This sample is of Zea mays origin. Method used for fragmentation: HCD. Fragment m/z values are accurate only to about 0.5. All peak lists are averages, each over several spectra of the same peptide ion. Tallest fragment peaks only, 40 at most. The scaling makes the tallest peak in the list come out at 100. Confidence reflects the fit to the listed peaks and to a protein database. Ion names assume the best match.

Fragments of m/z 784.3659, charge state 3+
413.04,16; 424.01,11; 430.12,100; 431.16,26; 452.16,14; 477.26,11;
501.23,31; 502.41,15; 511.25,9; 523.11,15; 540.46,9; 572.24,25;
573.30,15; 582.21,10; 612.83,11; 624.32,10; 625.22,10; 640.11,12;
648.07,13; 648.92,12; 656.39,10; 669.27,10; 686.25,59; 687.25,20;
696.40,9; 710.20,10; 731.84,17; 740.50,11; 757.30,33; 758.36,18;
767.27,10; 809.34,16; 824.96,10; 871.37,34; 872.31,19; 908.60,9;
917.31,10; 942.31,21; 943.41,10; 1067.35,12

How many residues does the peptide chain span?
26 residues in total.

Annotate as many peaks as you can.
430.12 is y4 | 431.16 is y4 iso1 | 452.16 is b5 | 477.26 is b11(2+) | 501.23 is y5 | 523.11 is b6 | 572.24 is y6 | 624.32 is b7 | 669.27 is y7-NH3 | 686.25 is y7 | 687.25 is y7 iso1 | 696.40 is b16-H2O(2+) | 731.84 is b17-H2O(2+) | 757.30 is y8 | 758.36 is y8 iso1 | 809.34 is b9 | 871.37 is y9 | 872.31 is y9 iso1 | 942.31 is y10 | 943.41 is y10 iso1 | 1067.35 is b12

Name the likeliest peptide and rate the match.
1. VGASHATNASGNGNGNANANAAPGTR [very high]

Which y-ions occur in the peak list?
y4, y5, y6, y7, y8, y9 and y10.

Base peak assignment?
Ion: y4. m/z: 430.12. Corresponds to the last 4 residues (PGTR), charge 1+.

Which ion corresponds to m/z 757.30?
The signal at m/z 757.30 corresponds to y8, namely the last 8 residues (ANAAPGTR), charge 1+.

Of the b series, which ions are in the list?
b5, b6, b7, b9, b11 and b12.